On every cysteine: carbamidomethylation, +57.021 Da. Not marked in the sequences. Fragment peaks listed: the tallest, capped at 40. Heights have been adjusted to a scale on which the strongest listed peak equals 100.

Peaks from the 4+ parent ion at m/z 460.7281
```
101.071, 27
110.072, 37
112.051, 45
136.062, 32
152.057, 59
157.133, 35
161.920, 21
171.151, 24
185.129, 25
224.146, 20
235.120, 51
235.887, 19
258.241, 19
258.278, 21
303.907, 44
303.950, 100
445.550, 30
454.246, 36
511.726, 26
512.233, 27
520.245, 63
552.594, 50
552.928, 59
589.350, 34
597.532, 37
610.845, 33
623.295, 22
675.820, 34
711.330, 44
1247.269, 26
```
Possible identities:
1. IAPHAVTQNCQSDSRR: highly likely
Modified residues: only the fixed ones
Molecular formula: C73H122N28O26S
Theoretical neutral mass: 1838.8806 Da
Mass error: +1.5 ppm
Bond coverage: 6 of 15
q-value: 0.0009
Taxon: Mus musculus
Order not shown by the fragments: I1-A2, T7-Q8, N9-R16
Annotated peaks: 511.726 y8^2, 675.820 y11^2, 711.330 y12^2, 520.245 y13^3, 552.594 y14^3, 185.129 b2, 589.350 b6, 157.133 a2, 101.071 immonium Q, 110.072 immonium H, 512.233 y8^2 iso1, 552.928 y14^3 iso1

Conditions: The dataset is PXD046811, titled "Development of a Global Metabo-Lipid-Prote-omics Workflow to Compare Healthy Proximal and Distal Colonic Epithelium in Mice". Organism: Mus musculus. Proteolysis was carried out with trypsin. Acquisition: HCD on Q Exactive HF-X.